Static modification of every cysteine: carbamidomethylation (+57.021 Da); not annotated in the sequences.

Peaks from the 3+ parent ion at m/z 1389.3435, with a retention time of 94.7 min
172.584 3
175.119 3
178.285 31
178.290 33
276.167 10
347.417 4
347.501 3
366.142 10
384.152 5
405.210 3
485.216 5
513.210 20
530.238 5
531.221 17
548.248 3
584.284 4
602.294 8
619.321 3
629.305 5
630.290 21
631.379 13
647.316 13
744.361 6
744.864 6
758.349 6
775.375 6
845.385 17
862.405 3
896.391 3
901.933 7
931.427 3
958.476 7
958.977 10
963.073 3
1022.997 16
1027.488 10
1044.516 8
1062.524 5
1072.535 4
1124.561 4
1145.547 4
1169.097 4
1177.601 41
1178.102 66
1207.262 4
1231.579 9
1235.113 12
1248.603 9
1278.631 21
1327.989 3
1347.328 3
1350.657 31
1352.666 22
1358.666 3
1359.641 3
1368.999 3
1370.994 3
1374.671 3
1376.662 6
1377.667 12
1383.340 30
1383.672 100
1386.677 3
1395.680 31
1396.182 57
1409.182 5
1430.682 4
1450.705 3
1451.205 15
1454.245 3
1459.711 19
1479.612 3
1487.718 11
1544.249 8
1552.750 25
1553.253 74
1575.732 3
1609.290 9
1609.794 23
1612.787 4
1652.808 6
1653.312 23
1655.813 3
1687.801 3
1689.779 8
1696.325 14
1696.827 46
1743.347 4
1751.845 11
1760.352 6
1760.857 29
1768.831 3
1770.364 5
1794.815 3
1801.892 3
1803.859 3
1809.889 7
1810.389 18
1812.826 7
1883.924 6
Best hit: QGGGTFVQSSLWQSFSDPLVELLSDHPESQYDLLETR (0.99)
Mods: none
Elemental formula: C185H277N47O63
Monoisotopic mass: 4164.9916 Da
Precursor error: +4.1 ppm
Intensity explained: 76%
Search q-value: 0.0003
Protein's organism: Escherichia coli
Ions assigned:
* 175.12 = y1
* 276.17 = y2
* 405.21 = y3
* 631.38 = y5
* 1124.56 = y9
* 1350.66 = y11
* 1487.72 = y12
* 744.36 = y12^2
* 1689.78 = y14
* 845.39 = y14^2
* 901.93 = y15^2
* 958.48 = y16^2
* 1023.00 = y17^2
* 1072.54 = y18^2
* 1177.60 = y20^2
* 1235.11 = y21^2
* 1278.63 = y22^2
* 1395.68 = y24^2
* 1459.71 = y25^2
* 1552.75 = y26^2
* 1609.29 = y27^2
* 1652.81 = y28^2
* 1696.33 = y29^2
* 1760.35 = y30^2
* 1809.89 = y31^2
* 548.25 = b6
* 647.32 = b7
* 775.38 = b8
* 862.41 = b9
* 1062.52 = b11
* 1248.60 = b12
* 1376.66 = b13
* 1812.83 = b17
* 1169.10 = y20-NH3^2
* 1386.68 = y24-H2O^2
* 1450.71 = y25-H2O^2
* 1451.21 = y25-NH3^2
* 1544.25 = y26-NH3^2
* 1687.80 = y29-NH3^2
* 1751.85 = y30-NH3^2
* 384.15 = b5-NH3
* 530.24 = b6-H2O
* 531.22 = b6-NH3
* 629.31 = b7-H2O
* 630.29 = b7-NH3
* 758.35 = b8-NH3
* 931.43 = b10-H2O
* 1044.52 = b11-H2O
* 1231.58 = b12-NH3
* 1359.64 = b13-NH3
* 1794.82 = b17-H2O
* 619.32 = a7
* 1383.34 = p-H2O^3
* 1383.67 = p-NH3^3
* 744.86 = y12^2 iso1
* 958.98 = y16^2 iso1
* 1178.10 = y20^2 iso1
* 1396.18 = y24^2 iso1
* 1553.25 = y26^2 iso1
* 1609.79 = y27^2 iso1
* 1696.83 = y29^2 iso1
* 1810.39 = y31^2 iso1

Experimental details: The biological material was derived from Escherichia coli. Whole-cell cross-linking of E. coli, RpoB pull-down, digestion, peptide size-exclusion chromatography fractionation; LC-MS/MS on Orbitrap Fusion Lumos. Sample conditions: fraction: peptide SEC fraction 5. Enzyme used for proteolysis: trypsin. These are HCD spectra acquired on Orbitrap Fusion Lumos.